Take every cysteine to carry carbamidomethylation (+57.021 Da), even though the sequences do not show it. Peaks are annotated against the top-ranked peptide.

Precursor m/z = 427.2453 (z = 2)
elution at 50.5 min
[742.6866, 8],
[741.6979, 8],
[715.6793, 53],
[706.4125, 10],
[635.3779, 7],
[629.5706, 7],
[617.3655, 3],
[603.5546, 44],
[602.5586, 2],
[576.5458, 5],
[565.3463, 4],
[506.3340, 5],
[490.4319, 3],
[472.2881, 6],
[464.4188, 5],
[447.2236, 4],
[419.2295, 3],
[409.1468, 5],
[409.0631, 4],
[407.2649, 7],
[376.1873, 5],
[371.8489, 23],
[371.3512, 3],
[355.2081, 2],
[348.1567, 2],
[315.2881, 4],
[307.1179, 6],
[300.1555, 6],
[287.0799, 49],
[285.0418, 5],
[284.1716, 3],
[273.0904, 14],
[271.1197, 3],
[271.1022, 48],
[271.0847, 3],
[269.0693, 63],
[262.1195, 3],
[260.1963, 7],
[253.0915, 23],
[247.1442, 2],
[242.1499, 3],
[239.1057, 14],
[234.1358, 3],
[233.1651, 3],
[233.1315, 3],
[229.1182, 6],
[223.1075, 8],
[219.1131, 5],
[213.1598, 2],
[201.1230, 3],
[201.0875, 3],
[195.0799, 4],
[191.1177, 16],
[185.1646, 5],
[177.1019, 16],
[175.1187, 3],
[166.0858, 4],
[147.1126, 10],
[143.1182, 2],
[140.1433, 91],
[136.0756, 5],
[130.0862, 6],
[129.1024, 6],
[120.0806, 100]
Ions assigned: y1+ +K at 147.1126; y2+ +L at 260.1963; y3+ +F at 407.2649; y4+ +V at 506.3340; y5+ +E at 635.3779; y6+ +A at 706.4125; b2+ +FA at 219.1131; b3+ +E at 348.1567; b4+ +V at 447.2236; y1-H2O+ at 129.1024; y1-NH3+ at 130.0862; y5-H2O+ at 617.3655; a2+ at 191.1177; a4+ at 419.2295; AEV internal at 300.1555; EVF internal at 376.1873; F immonium at 120.0806
Hits:
- FAEVFLK | 0.90
Modifications: none | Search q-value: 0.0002 | Specificity: one end was not made by the enzyme

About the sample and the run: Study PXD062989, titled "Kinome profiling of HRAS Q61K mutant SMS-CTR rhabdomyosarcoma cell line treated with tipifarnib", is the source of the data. The sample was sourced from Homo sapiens. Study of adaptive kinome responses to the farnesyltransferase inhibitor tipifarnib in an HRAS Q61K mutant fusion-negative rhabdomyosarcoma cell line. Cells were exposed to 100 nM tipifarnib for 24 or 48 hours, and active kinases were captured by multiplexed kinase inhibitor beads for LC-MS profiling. Sample conditions: strain: SMS-CTR; material: rhabdomyosarcoma cell line; genotype: HRAS Q61K mutant; extract: multiplexed kinase inhibitor bead enrichment. The sample was digested using trypsin. Spectra were recorded on Q Exactive HF using HCD fragmentation.